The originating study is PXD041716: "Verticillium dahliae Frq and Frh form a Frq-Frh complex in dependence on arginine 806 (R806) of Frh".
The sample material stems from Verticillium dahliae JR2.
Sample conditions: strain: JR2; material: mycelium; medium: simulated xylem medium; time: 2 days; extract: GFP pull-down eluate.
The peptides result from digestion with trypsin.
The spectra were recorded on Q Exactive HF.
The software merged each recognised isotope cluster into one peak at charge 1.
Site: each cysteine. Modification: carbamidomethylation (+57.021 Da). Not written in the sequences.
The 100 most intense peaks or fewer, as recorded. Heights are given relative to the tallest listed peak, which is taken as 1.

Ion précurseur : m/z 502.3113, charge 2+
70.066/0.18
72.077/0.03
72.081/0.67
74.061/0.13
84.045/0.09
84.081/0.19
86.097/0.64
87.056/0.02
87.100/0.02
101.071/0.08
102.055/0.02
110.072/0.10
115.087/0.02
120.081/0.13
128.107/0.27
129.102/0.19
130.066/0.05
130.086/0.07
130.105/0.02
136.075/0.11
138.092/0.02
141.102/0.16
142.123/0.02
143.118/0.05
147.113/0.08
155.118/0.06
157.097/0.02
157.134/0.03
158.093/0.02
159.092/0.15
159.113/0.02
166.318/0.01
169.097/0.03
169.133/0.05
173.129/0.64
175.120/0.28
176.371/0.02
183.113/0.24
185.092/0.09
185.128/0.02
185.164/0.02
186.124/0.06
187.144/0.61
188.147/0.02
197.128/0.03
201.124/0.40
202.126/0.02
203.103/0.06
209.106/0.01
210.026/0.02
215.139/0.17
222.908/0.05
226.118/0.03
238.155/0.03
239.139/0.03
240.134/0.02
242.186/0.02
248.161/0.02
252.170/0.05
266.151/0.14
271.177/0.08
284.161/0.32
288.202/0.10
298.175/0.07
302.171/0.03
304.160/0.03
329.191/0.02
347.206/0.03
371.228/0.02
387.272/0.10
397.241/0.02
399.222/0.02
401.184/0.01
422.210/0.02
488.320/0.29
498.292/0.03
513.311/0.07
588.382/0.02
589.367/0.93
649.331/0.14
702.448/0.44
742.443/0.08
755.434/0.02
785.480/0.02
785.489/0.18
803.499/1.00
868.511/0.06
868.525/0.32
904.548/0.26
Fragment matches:
| m/z | ion |
|---|---|
| 72.081 | immonium V |
| 74.061 | immonium T |
| 86.097 | immonium L/I |
| 87.100 | immonium L/I iso1 |
| 158.093 | y1-NH3 |
| 173.129 | a2 |
| 175.120 | y1 |
| 183.113 | b2-H2O |
| 185.092 | int. TT-H2O |
| 187.144 | int. TL-CO |
| 188.147 | int. TL-CO iso1 |
| 197.128 | int. TL-H2O |
| 201.124 | b2 |
| 202.126 | b2 iso1 |
| 203.103 | int. TT |
| 215.139 | int. TL |
| 271.177 | y2-NH3 |
| 284.161 | b3-H2O |
| 288.202 | y2 |
| 302.171 | b3 |
| 387.272 | y3 |
| 397.241 | b4-H2O |
| 488.320 | y4 |
| 498.292 | b5-H2O |
| 589.367 | y5 |
| 702.448 | y6 |
| 785.489 | y7-H2O |
| 803.499 | y7 |
| 904.548 | y8 |
Shortlist:
#1 VTTLTTVLR, firm, 99%
Modifications: none
Calculated mass: 1002.6073 Da
Precursor error: +0.7 ppm
Bonds covered: 8 of 8
Order not shown by the fragments: none